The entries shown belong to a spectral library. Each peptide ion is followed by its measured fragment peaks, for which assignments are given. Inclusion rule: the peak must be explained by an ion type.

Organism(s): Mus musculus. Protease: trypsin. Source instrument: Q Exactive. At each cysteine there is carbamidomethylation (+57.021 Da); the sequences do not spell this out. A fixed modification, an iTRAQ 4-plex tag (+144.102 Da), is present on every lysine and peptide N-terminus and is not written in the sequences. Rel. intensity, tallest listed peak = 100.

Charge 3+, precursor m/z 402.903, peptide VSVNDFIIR
112.087	2	R-NH3 immonium
120.081	30	F immonium
145.109	10	tag ion
157.108	1	y1-H2O
158.092	12	y1-NH3
175.119	100	y1
199.181	4	internal II-CO
216.182	3	a1
227.176	1	internal II
235.107	2	internal DF-CO
244.177	5	b1
263.102	1	internal DF
271.176	8	y2-NH3
288.203	36	y2
313.199	3	b2-H2O
331.210	9	b2
401.287	19	y3
412.268	3	b3-H2O
430.278	5	b3
544.322	5	b4
548.356	5	y4
642.322	5	b5-NH3
659.349	6	b5
663.381	2	y5
How sure: confident